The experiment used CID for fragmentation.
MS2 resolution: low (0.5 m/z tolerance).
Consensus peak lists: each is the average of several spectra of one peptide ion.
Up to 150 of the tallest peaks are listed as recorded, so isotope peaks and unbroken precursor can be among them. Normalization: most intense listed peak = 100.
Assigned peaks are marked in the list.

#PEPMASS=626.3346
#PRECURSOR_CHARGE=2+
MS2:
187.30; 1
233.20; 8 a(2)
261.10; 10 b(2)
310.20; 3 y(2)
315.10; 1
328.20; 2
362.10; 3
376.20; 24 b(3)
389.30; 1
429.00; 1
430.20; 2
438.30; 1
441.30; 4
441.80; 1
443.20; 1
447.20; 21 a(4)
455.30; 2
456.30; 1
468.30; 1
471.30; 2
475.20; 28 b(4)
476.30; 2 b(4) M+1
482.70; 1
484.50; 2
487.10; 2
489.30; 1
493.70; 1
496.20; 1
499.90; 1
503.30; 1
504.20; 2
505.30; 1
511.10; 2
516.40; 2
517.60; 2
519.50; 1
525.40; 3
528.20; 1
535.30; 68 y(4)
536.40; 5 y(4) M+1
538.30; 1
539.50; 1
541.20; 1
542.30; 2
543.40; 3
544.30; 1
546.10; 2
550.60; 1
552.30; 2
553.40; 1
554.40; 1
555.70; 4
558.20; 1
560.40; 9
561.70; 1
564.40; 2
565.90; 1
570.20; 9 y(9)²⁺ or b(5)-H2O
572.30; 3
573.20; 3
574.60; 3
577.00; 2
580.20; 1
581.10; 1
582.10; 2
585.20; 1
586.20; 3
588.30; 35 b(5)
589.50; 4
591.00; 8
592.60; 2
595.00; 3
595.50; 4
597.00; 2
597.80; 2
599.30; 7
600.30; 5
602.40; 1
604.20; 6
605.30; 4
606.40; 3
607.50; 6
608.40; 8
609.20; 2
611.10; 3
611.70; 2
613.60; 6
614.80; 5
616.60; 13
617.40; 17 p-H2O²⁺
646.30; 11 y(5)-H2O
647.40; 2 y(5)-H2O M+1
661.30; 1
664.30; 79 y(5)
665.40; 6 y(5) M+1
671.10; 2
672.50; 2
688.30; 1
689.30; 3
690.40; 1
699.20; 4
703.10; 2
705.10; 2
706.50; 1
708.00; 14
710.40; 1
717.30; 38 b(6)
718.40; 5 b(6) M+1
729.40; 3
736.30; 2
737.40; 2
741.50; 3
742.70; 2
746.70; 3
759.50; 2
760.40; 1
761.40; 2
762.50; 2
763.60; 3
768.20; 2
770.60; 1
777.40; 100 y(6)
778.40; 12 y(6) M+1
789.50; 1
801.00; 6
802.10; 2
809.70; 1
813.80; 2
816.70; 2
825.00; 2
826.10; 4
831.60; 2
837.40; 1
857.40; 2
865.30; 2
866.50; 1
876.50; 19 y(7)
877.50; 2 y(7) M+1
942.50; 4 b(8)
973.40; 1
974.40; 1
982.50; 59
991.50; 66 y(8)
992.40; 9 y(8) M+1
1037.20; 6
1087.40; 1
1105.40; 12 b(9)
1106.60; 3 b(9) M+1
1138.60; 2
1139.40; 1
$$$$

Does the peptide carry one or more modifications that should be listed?
Nope.

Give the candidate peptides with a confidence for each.
1. LFDVIEPQYK - confident

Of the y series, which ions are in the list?
y2, y4, y5, y6, y7 and y8.

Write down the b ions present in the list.
b2, b3, b4, b5, b6, b8 and b9.

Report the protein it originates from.
Cysteine synthase 1 (cys11, O59701), residues 336 to 345.

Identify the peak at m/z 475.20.
Ion b(4) is the peak at m/z 475.20: the first 4 residues (LFDV), charge 1+.